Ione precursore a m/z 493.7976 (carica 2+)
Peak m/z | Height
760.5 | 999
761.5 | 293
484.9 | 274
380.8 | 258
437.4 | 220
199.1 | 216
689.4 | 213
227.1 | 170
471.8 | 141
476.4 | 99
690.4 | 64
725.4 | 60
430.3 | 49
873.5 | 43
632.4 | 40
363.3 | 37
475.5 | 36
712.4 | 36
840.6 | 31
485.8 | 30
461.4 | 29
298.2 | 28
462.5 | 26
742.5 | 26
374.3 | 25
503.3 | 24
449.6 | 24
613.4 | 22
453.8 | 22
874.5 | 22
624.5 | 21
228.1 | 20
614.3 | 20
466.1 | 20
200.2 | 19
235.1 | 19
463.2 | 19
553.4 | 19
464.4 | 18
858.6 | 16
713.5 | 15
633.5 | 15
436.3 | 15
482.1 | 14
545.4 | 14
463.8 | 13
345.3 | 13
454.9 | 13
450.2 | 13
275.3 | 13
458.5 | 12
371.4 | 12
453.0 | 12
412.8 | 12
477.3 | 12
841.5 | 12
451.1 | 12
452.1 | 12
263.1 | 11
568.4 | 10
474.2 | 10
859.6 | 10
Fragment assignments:
374.3	y3 +VKK
503.3	y4 +E
632.4	y5 +E
689.4	y6 +G
760.5	y7 +A
380.8	y7²⁺
873.5	y8 +L
437.4	y8²⁺
227.1	b2 +LL
298.2	b3 +A
613.4	b6 +GEE
712.4	b7 +V
840.6	b8 +K
742.5	y7-H2O
199.1	a2
484.9	precursor-H2O²⁺
633.5	y5 isotope
690.4	y6 isotope
713.5	b7 isotope
761.5	y7 isotope
841.5	b8 isotope
874.5	y8 isotope
Ranking:
  LLAGEEVKK 99%
Modified residues: none
Precursor mass error: -0.2 ppm
Intensity explained: 76%
Backbone bonds with an ion: 8 of 8
Stretches of unproven order: none

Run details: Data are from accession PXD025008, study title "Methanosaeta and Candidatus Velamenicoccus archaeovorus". Conditions of this sample: run type: fraction series; organism: Methanosaeta and Candidatus Velamenicoccus archaeovorus (enrichment culture); material: cells; medium: methanogenic medium with limonene as carbon source; fraction: gel slice 10. Protease for the digest: trypsin. Instrument and fragmentation method: LTQ Orbitrap Velos, CID. Low-resolution MS/MS; allow 0.5 m/z on fragment masses.